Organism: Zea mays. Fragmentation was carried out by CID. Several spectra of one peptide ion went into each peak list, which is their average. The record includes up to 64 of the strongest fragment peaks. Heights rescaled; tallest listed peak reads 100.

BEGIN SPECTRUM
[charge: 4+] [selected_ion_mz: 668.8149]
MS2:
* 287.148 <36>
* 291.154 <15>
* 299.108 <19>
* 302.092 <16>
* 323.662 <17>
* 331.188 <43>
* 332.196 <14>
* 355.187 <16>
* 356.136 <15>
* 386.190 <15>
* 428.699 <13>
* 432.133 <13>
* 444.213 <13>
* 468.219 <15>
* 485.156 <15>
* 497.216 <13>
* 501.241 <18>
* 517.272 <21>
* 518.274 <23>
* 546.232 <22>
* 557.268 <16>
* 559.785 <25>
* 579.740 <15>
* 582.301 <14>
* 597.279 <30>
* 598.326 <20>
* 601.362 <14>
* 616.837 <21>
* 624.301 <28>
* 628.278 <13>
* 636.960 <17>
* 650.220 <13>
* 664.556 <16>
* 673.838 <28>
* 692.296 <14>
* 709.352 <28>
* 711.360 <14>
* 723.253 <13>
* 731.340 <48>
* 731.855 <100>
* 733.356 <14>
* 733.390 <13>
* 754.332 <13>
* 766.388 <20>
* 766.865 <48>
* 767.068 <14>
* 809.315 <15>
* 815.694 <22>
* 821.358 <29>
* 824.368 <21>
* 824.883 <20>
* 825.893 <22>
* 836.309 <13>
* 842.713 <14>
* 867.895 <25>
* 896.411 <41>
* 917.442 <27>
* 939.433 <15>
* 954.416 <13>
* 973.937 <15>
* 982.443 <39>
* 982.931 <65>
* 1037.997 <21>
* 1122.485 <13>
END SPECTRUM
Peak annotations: 331.19 -> y3 +PSK, 517.27 -> y4 +W, 559.79 -> y9 2+, 624.30 -> y10 2+ +E, 673.84 -> y11 2+ +V, 731.34 -> y12 2+ +D, 766.87 -> y13 2+ +A, 824.37 -> y14 2+ +D, 867.90 -> y15 2+ +S, 896.41 -> y16 2+ +G, 982.44 -> y18 2+ +GN[Deamidated], 821.36 -> y22 3+, 709.35 -> b6, 766.39 -> b7 +G, 842.71 -> b23 3+, 444.21 -> y7-NH3 2+, 501.24 -> y8-H2O 2+, 973.94 -> y18-NH3 2+, 1122.49 -> b11-H2O, 664.56 -> prec-NH3 4+, 302.09 -> int DAD, 468.22 -> int PPSW, 332.20 -> y3 isotope, 824.88 -> y14 2+ isotope, 982.93 -> y18 2+ isotope
Peptide call: LPPSWQGN[Deamidated]GSDADVEVDHHLWPSK (firm, 99%)
PTMs: deamidation on N8 | Formula: C119H170N32O39 | Monoisotopic mass: 2671.2303 Da